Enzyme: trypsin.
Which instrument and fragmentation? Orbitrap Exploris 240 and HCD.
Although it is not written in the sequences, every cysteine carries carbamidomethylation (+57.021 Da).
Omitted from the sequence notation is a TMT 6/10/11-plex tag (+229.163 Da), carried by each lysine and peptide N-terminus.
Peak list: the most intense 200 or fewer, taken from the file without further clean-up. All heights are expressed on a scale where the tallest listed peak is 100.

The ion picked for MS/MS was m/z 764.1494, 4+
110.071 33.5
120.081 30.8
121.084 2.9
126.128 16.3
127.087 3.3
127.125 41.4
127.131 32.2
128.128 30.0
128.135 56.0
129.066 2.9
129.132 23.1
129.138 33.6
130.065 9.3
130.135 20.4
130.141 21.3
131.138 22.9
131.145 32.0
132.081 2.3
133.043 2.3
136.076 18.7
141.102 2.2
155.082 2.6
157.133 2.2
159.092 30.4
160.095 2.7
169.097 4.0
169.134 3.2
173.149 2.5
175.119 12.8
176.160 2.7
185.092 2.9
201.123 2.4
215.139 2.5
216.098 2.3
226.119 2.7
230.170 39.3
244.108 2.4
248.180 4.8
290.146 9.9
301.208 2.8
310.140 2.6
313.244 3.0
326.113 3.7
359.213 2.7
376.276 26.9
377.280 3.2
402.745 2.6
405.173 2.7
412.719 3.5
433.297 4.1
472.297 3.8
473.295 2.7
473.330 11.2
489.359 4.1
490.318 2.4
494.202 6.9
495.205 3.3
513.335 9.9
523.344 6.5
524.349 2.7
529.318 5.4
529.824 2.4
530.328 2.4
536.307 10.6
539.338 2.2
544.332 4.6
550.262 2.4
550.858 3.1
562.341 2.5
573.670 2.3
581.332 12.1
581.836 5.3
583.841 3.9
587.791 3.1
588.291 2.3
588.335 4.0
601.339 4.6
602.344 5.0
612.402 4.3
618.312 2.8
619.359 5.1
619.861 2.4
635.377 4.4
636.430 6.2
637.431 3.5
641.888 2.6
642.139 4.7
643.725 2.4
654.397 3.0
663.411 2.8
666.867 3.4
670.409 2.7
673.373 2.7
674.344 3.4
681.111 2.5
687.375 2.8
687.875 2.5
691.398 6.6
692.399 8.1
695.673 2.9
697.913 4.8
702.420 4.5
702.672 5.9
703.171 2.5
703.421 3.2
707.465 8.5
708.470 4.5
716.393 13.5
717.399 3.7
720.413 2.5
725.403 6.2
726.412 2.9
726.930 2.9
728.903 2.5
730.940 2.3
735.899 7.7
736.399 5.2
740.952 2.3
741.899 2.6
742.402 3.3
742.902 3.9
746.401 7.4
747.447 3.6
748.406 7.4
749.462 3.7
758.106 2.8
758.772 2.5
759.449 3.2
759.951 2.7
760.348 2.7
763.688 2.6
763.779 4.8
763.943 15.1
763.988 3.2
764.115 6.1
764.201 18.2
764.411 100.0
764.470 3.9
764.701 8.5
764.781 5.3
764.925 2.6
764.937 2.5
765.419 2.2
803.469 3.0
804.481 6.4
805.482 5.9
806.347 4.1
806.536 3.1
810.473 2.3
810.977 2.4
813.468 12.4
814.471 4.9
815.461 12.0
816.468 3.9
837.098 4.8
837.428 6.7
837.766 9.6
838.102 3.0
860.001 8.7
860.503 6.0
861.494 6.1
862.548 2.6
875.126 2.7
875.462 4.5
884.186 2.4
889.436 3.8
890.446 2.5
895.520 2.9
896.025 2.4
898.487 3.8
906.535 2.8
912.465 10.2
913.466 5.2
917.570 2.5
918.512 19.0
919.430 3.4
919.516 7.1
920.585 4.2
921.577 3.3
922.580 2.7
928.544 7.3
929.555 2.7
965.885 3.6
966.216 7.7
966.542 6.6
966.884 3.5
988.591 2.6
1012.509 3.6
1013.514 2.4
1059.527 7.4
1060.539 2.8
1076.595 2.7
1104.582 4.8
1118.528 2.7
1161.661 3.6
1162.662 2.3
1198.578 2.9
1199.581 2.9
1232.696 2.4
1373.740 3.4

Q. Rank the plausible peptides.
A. ELEFLGWYTTGGPPDPSDIHVHK
Confidence: 99%
Competing matches: none

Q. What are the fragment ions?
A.
376.276,y1
513.335,y2
612.402,y3
749.462,y4
862.548,y5
1161.661,y8
581.332,y8++
1373.740,y10
687.375,y10++
735.899,y11++
359.213,b1
472.297,b2
601.339,b3
748.406,b4
861.494,b5
918.512,b6
1059.527,y17-H2O++
720.413,a4
216.098,internal TGG
310.140,internal PPD
550.262,internal PSDIH
110.071,immonium H
120.081,immonium F
136.076,immonium Y
159.092,immonium W
230.170,cleaved tag
126.128,reporter ion
127.125,reporter ion
127.131,reporter ion
128.128,reporter ion
128.135,reporter ion
129.132,reporter ion
129.138,reporter ion
130.135,reporter ion
130.141,reporter ion
131.138,reporter ion
131.145,reporter ion
121.084,immonium F isotope
160.095,immonium W isotope
377.280,y1 isotope
581.836,y8++ isotope
687.875,y10++ isotope
736.399,y11++ isotope
919.516,b6 isotope
1162.662,y8 isotope

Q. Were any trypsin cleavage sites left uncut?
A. There are none.

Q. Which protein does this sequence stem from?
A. COP9 signalosome complex subunit 6 (Cops6, O88545), residues 115 to 137.

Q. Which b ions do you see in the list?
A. b1, b2, b3, b4, b5 and b6.

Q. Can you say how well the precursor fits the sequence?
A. Calc. m/z 764.1498, error -0.5 ppm.